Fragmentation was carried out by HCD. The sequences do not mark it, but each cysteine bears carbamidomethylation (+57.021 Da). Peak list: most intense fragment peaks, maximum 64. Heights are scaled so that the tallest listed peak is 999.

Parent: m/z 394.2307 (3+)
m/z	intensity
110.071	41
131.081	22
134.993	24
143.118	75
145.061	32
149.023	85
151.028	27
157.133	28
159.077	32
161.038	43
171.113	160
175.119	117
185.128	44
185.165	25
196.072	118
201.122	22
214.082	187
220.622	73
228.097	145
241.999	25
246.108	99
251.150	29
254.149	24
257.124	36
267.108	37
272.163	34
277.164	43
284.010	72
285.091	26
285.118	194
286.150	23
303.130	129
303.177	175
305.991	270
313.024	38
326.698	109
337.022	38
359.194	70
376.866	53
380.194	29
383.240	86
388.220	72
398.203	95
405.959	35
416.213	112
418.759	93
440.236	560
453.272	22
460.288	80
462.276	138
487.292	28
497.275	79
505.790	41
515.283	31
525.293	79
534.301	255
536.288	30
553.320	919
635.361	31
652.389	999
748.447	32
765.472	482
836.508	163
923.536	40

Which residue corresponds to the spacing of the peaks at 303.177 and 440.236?
The gap is 137.059, which matches histidine (H), residue mass 137.059.

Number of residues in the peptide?
The peptide is 11 residues long.

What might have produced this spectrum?
IGSSALVIHQR, probability 99%

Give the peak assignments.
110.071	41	immonium H
131.081	22	internal-SA-CO
134.993	24	?
143.118	75	a2
145.061	32	internal-GS
149.023	85	?
151.028	27	?
157.133	28	internal-AL-CO
159.077	32	internal-SA
161.038	43	?
171.113	160	b2
175.119	117	y1
185.128	44	internal-AL
185.165	25	?
196.072	118	?
201.122	22	?
214.082	187	?
220.622	73	y3++
228.097	145	internal-SSA-H2O
241.999	25	?
246.108	99	internal-SSA
251.150	29	internal-IH
254.149	24	?
257.124	36	?
267.108	37	?
272.163	34	?
277.164	43	y4++
284.010	72	?
285.091	26	?
285.118	194	?
286.150	23	y2-NH3
303.130	129	internal-GSSA
303.177	175	y2
305.991	270	?
313.024	38	?
326.698	109	y5++
337.022	38	?
359.194	70	internal-SSAL
376.866	53	?
380.194	29	?
383.240	86	y6++
388.220	72	a5
398.203	95	b5-H2O
405.959	35	?
416.213	112	b5
418.759	93	y7++
440.236	560	y3
453.272	22	y8-H2O++
460.288	80	?
462.276	138	y8++
487.292	28	?
497.275	79	y9-NH3++
505.790	41	y9++
515.283	31	?
525.293	79	y10-H2O++
534.301	255	y10++
536.288	30	y4-NH3
553.320	919	y4
635.361	31	y5-NH3
652.389	999	y5
748.447	32	y6-NH3
765.472	482	y6
836.508	163	y7
923.536	40	y8

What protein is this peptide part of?
Zinc finger protein with KRAB and SCAN domains 3 (ZKSCAN3, Q9BRR0), residues 352 to 362; the same sequence is also encoded elsewhere (other genes: 1).

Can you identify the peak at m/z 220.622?
Ion: y3++. m/z: 220.622. Corresponds to the last 3 residues (HQR), charge 2+.

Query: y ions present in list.
y1, y2, y3, y4, y5, y6, y7, y8, y9 and y10.